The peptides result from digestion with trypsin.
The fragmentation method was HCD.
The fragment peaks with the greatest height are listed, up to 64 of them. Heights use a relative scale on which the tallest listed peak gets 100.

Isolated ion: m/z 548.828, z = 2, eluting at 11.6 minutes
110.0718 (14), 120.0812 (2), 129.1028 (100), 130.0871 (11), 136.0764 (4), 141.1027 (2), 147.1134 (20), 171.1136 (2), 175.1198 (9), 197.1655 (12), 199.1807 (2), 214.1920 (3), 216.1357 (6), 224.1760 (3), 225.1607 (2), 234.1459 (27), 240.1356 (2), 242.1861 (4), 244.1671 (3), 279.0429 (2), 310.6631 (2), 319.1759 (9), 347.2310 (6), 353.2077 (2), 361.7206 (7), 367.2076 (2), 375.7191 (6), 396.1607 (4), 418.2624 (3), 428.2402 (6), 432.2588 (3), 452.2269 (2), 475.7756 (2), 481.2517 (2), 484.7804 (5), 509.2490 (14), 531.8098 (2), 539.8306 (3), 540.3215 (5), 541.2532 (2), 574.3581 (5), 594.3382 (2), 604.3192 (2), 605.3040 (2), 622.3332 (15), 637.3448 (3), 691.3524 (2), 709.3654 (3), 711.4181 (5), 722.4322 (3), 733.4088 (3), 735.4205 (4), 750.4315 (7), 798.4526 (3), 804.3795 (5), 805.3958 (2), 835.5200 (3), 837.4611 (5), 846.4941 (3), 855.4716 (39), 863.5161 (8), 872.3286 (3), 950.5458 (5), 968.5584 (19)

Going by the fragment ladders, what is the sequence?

The precursor appears at m/z 548.828 with charge 2+; its neutral mass is 1095.641 Da.

y series, C-terminal residue first, counted from water plus a proton (19.018):
y1 147.1134: +128.0956 = K
y2 234.1459: +87.0325 = S
y3 347.2310: +113.0851 = L/I
y5 574.3581: +227.1271 = a gap (could be A + R, or L/I + N, or Q + V, in either order)
y6 711.4181: +137.0600 = H
y7 798.4526: +87.0345 = S
y8 855.4716: +57.0190 = G
y9 968.5584: +113.0868 = L/I
Interval from the last y ion to the full peptide (MH+): 128.09 = K

The b ladder begins at 1.007 (a proton) and is read from the N-terminus:
b2 242.1861: +241.1788 = a gap (could be K + L/I, in either order)
b ion 637.3448: +395.1587 = an unread stretch
b ion 750.4315: +113.0867 = L/I
b ion 863.5161: +113.0846 = L/I
b ion 950.5458: +87.0297 = S
Last b ion to whole peptide (MH+, less water): 128.09 = K

b 637.3448 plus y 574.3581 differs from the neutral mass plus two protons by 114.05 = N

Spectrum assigned to KIGSHNLLSK (calc. 1095.640 Da). The steps do not tell L from I, so the letters chosen there are not shown by the ladders.

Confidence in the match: firm, 99%
Identified fragments:
129.1028	y1-H2O
855.4716	y8
234.1459	y2
147.1134	y1
968.5584	y9
110.0718	immonium H
130.0871	y1-NH3
319.1759	b6^2
863.5161	b8
750.4315	b7
216.1357	y2-H2O
347.2310	y3
375.7191	b7^2
428.2402	y8^2
484.7804	y9^2
950.5458	b9
540.3215	parent-NH3^2
711.4181	y6
574.3581	y5
837.4611	y8-H2O
242.1861	b2
798.4526	y7
637.3448	b6
733.4088	b7-NH3
835.5200	a8
432.2588	b8^2
214.1920	a2
539.8306	parent-H2O^2
722.4322	a7
846.4941	b8-NH3
224.1760	b2-H2O
310.6631	b6-NH3^2
171.1136	IG internal
475.7756	b9^2
367.2076	b7-NH3^2
452.2269	SHNL internal
225.1607	b2-NH3